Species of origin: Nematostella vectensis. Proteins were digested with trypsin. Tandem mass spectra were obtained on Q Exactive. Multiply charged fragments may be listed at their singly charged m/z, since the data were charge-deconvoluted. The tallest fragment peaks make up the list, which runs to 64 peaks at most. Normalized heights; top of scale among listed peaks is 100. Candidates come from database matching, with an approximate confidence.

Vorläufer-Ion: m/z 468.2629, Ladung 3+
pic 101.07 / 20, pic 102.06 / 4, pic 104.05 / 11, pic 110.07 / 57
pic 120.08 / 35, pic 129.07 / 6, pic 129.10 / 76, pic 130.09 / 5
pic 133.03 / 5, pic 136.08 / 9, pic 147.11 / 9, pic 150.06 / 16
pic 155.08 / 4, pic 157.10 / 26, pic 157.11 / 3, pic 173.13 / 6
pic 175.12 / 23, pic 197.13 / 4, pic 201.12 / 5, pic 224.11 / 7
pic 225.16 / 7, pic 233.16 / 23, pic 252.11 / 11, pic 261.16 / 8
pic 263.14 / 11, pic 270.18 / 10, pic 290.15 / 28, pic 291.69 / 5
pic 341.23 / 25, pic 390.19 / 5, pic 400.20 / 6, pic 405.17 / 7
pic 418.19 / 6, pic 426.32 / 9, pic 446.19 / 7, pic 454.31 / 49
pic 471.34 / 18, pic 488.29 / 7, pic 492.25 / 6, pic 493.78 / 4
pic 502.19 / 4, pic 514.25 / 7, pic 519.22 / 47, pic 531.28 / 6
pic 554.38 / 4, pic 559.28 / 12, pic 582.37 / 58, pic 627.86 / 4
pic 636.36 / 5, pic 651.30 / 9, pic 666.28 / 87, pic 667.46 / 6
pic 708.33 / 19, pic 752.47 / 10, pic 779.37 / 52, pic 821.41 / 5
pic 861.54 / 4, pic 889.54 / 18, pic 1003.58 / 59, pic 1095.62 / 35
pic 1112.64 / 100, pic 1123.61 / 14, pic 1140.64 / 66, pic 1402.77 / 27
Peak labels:
  101.07 immonium Q
  104.05 immonium M
  110.07 immonium H
  150.06 y1
  263.14 y2
  291.69 b5++
  341.23 b3
  400.20 y3
  426.32 a4
  446.19 GHNH internal
  454.31 b4
  493.78 b9-NH3++
  514.25 y4
  554.38 a5
  582.37 b5
  651.30 y5
  708.33 y6
  752.47 b7
  821.41 y7
  861.54 a8
  889.54 b8
  1003.58 b9
  1112.64 a10
  1123.61 b10-NH3
  1140.64 b10
  1402.77 parent
Suggested sequence: RLALQIGHNHLM (99%)
Mods: none | Formula: C61H103N21O15S | Precursor mass error: +0.4 ppm | Share of listed intensity explained: 50% | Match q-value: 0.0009 | Protein match: Gelsolin-like domain-containing protein (NEMVEDRAFT_v1g158484, A7RGV0) | Organism: Nematostella vectensis | Specificity: one end was not made by the enzyme | Residues whose order the peaks leave open: R1-A3